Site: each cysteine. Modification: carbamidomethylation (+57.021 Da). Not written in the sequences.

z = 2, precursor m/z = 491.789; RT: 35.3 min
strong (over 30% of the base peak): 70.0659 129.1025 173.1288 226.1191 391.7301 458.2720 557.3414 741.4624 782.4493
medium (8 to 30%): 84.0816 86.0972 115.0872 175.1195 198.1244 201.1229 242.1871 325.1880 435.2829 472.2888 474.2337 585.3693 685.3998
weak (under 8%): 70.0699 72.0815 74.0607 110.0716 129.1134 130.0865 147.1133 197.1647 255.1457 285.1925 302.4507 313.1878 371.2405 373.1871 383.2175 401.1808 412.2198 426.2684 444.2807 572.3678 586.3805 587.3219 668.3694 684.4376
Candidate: SIPQVSPVR, high
Chemical formula: C43H75N13O13 | Share of listed intensity explained: 63% | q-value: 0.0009 | Source protein: Carboxypeptidase N catalytic chain (CPN1, P15169) | Residues: 418-426 | Species: Homo sapiens | Stretches of unproven order: S1-I2, P7-V8
Peak identities: imm P = 70.0659, imm V = 72.0815, imm L/I = 86.0972, imm R = 129.1134, a2+ = 173.1288, y1+ = 175.1195, int. PQ-CO = 198.1244, b2+ = 201.1229, int. PQ = 226.1191, int. PQV = 325.1880, y3+ = 371.2405, y7-NH3++ = 383.2175, y7++ = 391.7301, int. PQVS = 412.2198, y4+ = 458.2720, y5+ = 557.3414, y6-NH3+ = 668.3694, y6+ = 685.3998, y7+ = 782.4493

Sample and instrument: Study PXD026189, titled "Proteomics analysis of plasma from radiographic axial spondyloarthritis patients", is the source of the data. The sample is from Homo sapiens. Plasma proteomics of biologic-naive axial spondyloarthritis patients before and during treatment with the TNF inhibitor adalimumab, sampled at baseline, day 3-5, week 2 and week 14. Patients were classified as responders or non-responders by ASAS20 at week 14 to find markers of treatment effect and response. Recorded for this sample: material: depleted plasma; time: baseline; treatment: none (pre-treatment); clinical group: axial spondyloarthritis, responder. Cleavage enzyme: trypsin. Analysis was carried out on Q Exactive HF.